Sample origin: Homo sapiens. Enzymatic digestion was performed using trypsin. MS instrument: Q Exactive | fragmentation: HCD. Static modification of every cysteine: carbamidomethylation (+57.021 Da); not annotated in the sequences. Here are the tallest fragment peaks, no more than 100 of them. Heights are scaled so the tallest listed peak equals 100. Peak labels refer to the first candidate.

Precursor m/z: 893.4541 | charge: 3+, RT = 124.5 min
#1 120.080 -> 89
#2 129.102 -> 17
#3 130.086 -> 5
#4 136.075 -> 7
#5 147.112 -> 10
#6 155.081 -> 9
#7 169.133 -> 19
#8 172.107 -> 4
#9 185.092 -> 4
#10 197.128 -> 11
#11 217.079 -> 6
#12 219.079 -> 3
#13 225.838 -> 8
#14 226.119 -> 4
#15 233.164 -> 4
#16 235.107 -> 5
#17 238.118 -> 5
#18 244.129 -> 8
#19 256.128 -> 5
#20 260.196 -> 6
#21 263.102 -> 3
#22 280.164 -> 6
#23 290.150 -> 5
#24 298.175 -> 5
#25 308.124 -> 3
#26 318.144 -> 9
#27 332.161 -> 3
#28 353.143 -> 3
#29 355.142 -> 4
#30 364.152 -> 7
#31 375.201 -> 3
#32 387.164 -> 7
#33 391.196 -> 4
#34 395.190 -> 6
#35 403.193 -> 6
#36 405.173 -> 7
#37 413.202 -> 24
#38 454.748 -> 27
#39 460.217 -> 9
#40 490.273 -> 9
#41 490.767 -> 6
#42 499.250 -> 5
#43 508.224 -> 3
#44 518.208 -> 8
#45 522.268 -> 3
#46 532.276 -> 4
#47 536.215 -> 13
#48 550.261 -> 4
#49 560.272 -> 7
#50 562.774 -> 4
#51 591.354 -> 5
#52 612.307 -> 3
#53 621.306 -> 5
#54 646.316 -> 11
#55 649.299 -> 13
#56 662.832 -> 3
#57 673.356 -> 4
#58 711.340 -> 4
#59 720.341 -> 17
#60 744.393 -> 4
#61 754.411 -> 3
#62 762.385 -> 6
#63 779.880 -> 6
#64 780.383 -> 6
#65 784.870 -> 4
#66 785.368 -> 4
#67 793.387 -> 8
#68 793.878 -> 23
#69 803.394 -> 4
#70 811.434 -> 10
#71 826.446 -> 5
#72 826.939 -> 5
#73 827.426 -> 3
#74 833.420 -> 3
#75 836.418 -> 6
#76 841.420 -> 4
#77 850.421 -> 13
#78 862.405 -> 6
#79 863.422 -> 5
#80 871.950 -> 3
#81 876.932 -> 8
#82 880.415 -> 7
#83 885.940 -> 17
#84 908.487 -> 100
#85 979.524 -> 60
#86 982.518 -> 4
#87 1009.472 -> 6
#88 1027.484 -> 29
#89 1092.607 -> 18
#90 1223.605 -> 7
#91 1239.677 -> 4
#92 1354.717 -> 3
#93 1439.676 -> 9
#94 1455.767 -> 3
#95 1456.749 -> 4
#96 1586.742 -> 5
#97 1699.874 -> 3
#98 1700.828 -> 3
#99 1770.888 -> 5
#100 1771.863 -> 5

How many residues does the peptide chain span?
24 amino acid residues.

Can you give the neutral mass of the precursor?
2677.340 Da, which is the difference m/z − 1.00728 multiplied by 3.

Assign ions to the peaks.
y1 147.112
y2 260.196
y5 591.354
y6 754.411
y7 811.434
y8 908.487
y8++ 454.748
y9 979.524
y9++ 490.273
y10 1092.607
y11 1239.677
y12 1354.717
y13 1455.767
y15++ 826.446
b2 244.129
b5 499.250
b6 646.316
b7 793.387
b8 880.415
b9 1027.484
b10++ 562.774
b11 1223.605
b11++ 612.307
b12++ 662.832
b13 1439.676
b13++ 720.341
b14 1586.742
b14++ 793.878
b15++ 850.421
b16 1770.888
b16++ 885.940
y1-H2O 129.102
y1-NH3 130.086
b2-H2O 226.119
b8-H2O 862.405
b9-H2O 1009.472
b13-H2O++ 711.340
b14-H2O++ 784.870
b14-NH3++ 785.368
b15-H2O++ 841.420
b16-H2O++ 876.932
PG internal 155.081
PV-CO internal 169.133
PS internal 185.092
PV internal 197.128
SM internal 219.079
FS internal 235.107
PSA-H2O internal 238.118
PSA internal 256.128
DF internal 263.102
PVT-H2O internal 280.164
PVT internal 298.175
GYS internal 308.124
PGY internal 318.144
SFP internal 332.161
PSAF internal 403.193
PGYS internal 405.173
PVTD internal 413.202
PGYSM internal 536.215
PSAFF internal 550.261
PVTDF internal 560.272
PGYSMI internal 649.299
PVTDFI internal 673.356
imm F 120.080
imm Y 136.075

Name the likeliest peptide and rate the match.
1. KDPSAFFSFPVTDFIAPGYSMIIK (very high)

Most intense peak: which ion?
The m/z 908.487 peak is y8, meaning the last 8 residues (PGYSMIIK), charge 1+.

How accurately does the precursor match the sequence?
Error -3.6 ppm vs. calculated m/z 893.4573.

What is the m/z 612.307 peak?
The peak at m/z 612.307 is b11++: the first 11 residues (KDPSAFFSFPV), charge 2+.

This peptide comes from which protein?
Bromodomain-containing protein 7 (BRD7, Q9NPI1), residues 150 to 173.